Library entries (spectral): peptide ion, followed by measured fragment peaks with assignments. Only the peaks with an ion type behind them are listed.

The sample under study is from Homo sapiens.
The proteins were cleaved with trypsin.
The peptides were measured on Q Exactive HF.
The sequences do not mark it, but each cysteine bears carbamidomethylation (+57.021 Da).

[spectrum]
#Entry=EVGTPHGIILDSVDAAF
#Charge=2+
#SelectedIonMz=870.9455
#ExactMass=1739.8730
m/z:201.12, abundance:1000, label:a2; m/z:886.48, abundance:799, label:b9-H2O; m/z:120.08, abundance:793, label:immonium F;
m/z:904.49, abundance:761, label:b9; m/z:1201.62, abundance:569, label:b12-H2O; m/z:1132.60, abundance:540, label:b11;
m/z:166.09, abundance:539, label:y1; m/z:229.12, abundance:538, label:b2; m/z:1017.58, abundance:505, label:b10;
m/z:302.13, abundance:482, label:int(DSV); m/z:237.12, abundance:437, label:y2; m/z:1219.63, abundance:420, label:b12;
m/z:773.40, abundance:414, label:b8-H2O; m/z:1114.59, abundance:389, label:b11-H2O; m/z:258.11, abundance:358, label:int(DAA);
m/z:791.40, abundance:351, label:b8; m/z:187.07, abundance:347, label:int(DA); m/z:999.57, abundance:314, label:b10-H2O;
m/z:159.08, abundance:284, label:int(GT); m/z:417.16, abundance:281, label:int(DSVD); m/z:211.11, abundance:242, label:b2-H2O;
m/z:717.37, abundance:238, label:b14++; m/z:1300.69, abundance:220, label:b13-H2O; m/z:284.12, abundance:219, label:int(DSV-H2O)
Match confidence: near certain, 99%

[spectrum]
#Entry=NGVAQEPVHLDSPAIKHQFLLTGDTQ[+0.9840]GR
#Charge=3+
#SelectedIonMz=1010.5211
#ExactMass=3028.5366
m/z:1108.57, abundance:1000, label:y10; m/z:1216.15, abundance:985, label:y22++; m/z:271.14, abundance:830, label:b3;
m/z:1373.68, abundance:738, label:y12; m/z:961.50, abundance:708, label:y9; m/z:687.35, abundance:678, label:y12++;
m/z:1236.64, abundance:596, label:y11; m/z:462.23, abundance:445, label:y4; m/z:1657.86, abundance:429, label:b16 13C;
m/z:1160.56, abundance:425, label:b11; m/z:848.41, abundance:407, label:y8; m/z:1118.58, abundance:362, label:y20++ 13C;
m/z:232.14, abundance:346, label:y2; m/z:1049.55, abundance:333, label:y19++; m/z:935.49, abundance:328, label:y17++;
m/z:1004.83, abundance:288, label:precursor-NH3+++; m/z:1656.85, abundance:282, label:b16; m/z:1501.78, abundance:282, label:y13;
m/z:342.18, abundance:256, label:b4; m/z:599.28, abundance:168, label:b6; m/z:1528.78, abundance:163, label:b15;
m/z:1118.08, abundance:162, label:y20++
Match confidence: near certain, 98%

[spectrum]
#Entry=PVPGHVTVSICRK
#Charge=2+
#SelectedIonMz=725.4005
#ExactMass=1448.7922
m/z:627.34, abundance:1000, label:y11++; m/z:863.48, abundance:402, label:y7; m/z:962.54, abundance:307, label:y8;
m/z:292.14, abundance:296, label:int(PGH); m/z:578.81, abundance:294, label:y10++; m/z:1156.62, abundance:217, label:y10;
m/z:110.07, abundance:216, label:immonium H; m/z:391.21, abundance:204, label:int(VPGH); m/z:1253.67, abundance:204, label:y11;
m/z:129.10, abundance:118, label:y1-H2O; m/z:169.13, abundance:107, label:a2; m/z:197.13, abundance:96, label:b2;
m/z:663.35, abundance:89, label:y5; m/z:550.31, abundance:76, label:y9++; m/z:762.43, abundance:72, label:y6
Match confidence: near certain, 99%